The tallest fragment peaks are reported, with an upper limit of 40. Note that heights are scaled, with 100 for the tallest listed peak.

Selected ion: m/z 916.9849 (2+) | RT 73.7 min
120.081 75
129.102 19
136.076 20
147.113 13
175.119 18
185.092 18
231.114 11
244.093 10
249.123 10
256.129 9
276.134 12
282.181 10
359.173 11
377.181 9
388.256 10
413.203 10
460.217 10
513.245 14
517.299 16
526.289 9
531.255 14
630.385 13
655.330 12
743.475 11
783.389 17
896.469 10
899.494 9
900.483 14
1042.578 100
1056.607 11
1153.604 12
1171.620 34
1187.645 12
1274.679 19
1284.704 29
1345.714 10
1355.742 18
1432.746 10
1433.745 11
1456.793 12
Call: GAFTTALEPSEVLE[+14.0157]QVK [0.40]
Observed mass: 1831.955 Da
Interpreted peaks:
147.113: y1
517.299: y4
630.385: y5
1042.578: y9
1171.620: y10
1284.704: y11
1355.742: y12
1456.793: y13
276.134: b3
377.181: b4
129.102: y1-H2O
1153.604: y10-H2O
359.173: b4-H2O
460.217: b5-H2O
531.255: b6-H2O
185.092: internal-PS
231.114: internal-FT-H2O
249.123: internal-FT
413.203: internal-PSEV
526.289: internal-PSEVL
120.081: imm. F

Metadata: Sample conditions: organism: Metallosphaera javensis; material: whole cells; treatment: none (host monoculture). Enzyme used for proteolysis: trypsin. Fragmentation by HCD; spectra measured on Orbitrap Exploris 480.